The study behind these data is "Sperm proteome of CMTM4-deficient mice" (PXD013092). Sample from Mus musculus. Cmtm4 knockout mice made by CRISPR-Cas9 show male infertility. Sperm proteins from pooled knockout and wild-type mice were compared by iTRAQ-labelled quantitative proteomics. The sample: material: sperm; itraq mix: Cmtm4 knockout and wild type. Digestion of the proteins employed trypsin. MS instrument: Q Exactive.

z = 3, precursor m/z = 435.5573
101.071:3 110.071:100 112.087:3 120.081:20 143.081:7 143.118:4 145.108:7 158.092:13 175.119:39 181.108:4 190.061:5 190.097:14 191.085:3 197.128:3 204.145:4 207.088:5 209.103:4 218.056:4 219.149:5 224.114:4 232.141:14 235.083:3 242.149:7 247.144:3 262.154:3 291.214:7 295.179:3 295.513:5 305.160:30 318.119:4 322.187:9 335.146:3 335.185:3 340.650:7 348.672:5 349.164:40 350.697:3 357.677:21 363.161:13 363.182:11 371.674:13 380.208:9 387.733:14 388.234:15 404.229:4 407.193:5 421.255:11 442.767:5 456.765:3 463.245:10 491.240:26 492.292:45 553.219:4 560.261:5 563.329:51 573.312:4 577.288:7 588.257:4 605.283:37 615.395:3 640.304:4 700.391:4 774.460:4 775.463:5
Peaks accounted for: 101.071 -> immonium Q | 110.071 -> immonium H | 112.087 -> immonium R-NH3 | 120.081 -> immonium F | 143.081 -> internal AA | 145.108 -> cleaved tag | 158.092 -> y1-NH3 | 175.119 -> y1 | 181.108 -> internal HA-CO | 204.145 -> a1 | 209.103 -> internal HA | 219.149 -> internal VF-CO | 232.141 -> b1 | 242.149 -> internal AAV | 247.144 -> internal VF | 305.160 -> y2-NH3 | 322.187 -> y2 | 335.185 -> a2 | 350.697 -> y6^2+ | 363.161 -> b5-NH3^2+ | 363.182 -> b2 | 371.674 -> b5^2+ | 404.229 -> y3-NH3 | 407.193 -> b6^2+ | 421.255 -> y3 | 463.245 -> a3 | 491.240 -> b3 | 492.292 -> y4 | 563.329 -> y5 | 577.288 -> a4 | 588.257 -> b4-NH3 | 605.283 -> b4 | 700.391 -> y6
Putative IDs:
1. [+144.1021]-SMQNHAAVFR (99%)
Modifications: an iTRAQ 4-plex tag on the N-terminus
Calculated monoisotopic mass: 1303.6577 Da
Intensity explained: 70%
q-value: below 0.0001
Protein match: Succinate dehydrogenase [ubiquinone] flavoprotein subunit, mitochondrial (Sdha, Q8K2B3)
Neutral mass: 1303.650 Da